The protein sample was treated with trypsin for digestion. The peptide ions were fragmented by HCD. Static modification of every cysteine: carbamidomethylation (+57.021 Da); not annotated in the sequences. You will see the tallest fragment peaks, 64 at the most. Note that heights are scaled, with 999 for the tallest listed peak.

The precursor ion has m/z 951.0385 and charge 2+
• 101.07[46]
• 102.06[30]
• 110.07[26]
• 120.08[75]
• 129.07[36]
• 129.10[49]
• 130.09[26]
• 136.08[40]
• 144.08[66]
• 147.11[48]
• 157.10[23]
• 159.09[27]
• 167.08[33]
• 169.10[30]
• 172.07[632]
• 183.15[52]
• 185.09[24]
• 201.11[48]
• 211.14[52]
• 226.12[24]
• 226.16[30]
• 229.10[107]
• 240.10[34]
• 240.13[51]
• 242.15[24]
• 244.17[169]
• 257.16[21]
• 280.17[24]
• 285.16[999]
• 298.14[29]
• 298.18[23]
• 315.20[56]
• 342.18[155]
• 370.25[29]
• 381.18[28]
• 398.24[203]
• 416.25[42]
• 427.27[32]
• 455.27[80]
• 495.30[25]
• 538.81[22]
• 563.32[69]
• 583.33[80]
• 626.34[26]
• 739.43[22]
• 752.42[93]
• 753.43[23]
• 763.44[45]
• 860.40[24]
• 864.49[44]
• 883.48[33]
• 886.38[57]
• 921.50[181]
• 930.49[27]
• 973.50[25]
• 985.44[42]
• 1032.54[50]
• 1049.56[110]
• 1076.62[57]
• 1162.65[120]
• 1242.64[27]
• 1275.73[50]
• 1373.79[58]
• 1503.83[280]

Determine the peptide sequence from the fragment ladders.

At charge 2+, a precursor m/z of 951.0385 gives a neutral mass of 1900.062 Da.

In the y series, reading runs from the C-terminus and begins at water plus a proton (19.018):
y1 147.11: +128.09 = K
y2 244.17: +97.06 = P
y3 315.20: +71.03 = A
y4 416.25: +101.05 = T
y5 563.32: +147.07 = F
y7 763.44: +200.12 = a gap, perhaps L/I + S, or T + V
y8 864.49: +101.05 = T
y9 921.50: +57.01 = G
y10 1049.56: +128.06 = Q
y11 1162.65: +113.09 = L/I
y12 1275.73: +113.08 = L/I
y14 1503.83: +228.10 = a gap, perhaps D + L/I, or E + V, or M + P, or N + N
Subtracting the last y ion from MH+: 397.24 = a stretch that the mass alone does not identify

b series, N-terminal end first, starting from the mass of a proton (1.007):
b ion 172.07: +171.06 = a gap, perhaps G + N
b ion 285.16: +113.09 = L/I
b ion 398.24: +113.08 = L/I
b ion 495.30: +97.06 = P
b ion 626.34: +131.04 = M

So far the sequence reads [gap 171.06]LLPMLLQGT[gap 200.12]FTAPK, with masses in place of the unread parts. Each L may be isoleucine.

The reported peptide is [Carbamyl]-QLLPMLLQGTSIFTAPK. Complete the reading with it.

[Carbamyl]-Q weighs 171.064, for the gap of 171.06.
SI weighs 200.116, for the gap of 200.12.
Total: 1900.049 Da calculated, 1900.062 Da from the precursor.

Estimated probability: 99%
Fragment assignments:
101.07	imm(Q)
120.08	imm(F)
129.10	y1-H2O
130.09	y1-NH3
144.08	a1
147.11	y1
169.10	int. AP
172.07	b1
183.15	int. LP-CO
201.11	int. PM-CO
211.14	int. LP
226.16	y2-H2O
229.10	int. PM
242.15	int. LQ
244.17	y2
257.16	a2
285.16	b2
298.18	y3-NH3
315.20	y3
342.18	int. LPM
370.25	a3
398.24	b3
416.25	y4
455.27	int. LLPM
495.30	b4
563.32	y5
583.33	int. PMLLQ
626.34	b5
752.42	y14^2
763.44	y7
864.49	y8
921.50	y9
1032.54	y10-NH3
1049.56	y10
1162.65	y11
1275.73	y12
1503.83	y14